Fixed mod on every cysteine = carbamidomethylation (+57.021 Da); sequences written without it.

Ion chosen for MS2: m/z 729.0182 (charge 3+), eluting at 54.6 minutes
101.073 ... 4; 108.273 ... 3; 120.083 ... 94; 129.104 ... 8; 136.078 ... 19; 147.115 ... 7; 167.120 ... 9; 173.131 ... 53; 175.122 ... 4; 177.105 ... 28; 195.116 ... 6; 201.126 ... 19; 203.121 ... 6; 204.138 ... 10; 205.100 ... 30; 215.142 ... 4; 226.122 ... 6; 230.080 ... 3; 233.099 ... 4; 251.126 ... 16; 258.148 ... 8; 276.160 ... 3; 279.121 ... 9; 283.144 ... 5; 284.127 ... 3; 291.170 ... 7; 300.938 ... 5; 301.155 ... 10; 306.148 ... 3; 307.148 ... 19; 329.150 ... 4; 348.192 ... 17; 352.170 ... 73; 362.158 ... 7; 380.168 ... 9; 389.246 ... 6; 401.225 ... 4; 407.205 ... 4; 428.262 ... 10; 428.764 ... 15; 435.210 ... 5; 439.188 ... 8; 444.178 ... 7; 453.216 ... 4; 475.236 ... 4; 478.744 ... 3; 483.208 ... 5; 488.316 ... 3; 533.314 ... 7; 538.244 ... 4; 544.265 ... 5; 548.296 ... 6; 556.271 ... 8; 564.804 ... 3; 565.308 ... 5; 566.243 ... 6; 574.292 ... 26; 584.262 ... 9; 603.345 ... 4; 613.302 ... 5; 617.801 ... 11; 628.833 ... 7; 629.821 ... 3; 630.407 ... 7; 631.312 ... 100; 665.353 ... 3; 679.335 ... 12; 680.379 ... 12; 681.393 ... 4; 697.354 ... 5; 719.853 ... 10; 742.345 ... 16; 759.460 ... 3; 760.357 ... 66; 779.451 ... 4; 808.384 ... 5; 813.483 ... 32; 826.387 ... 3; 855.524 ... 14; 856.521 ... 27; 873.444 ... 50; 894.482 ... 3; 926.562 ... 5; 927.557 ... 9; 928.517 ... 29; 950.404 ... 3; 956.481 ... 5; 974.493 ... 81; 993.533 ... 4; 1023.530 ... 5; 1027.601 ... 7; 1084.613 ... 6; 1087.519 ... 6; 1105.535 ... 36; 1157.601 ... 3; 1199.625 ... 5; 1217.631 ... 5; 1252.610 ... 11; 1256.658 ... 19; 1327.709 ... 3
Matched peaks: no ion series assigned
First choice: unknown
Observed mass: 2184.033 Da

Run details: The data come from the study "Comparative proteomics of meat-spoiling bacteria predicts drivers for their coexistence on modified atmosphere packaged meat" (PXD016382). The sample: material: bacterial cells; medium: meat simulation medium; time: exponential growth phase. The protease here was trypsin. Instrument used: Q Exactive HF-X. Fragmentation used: HCD.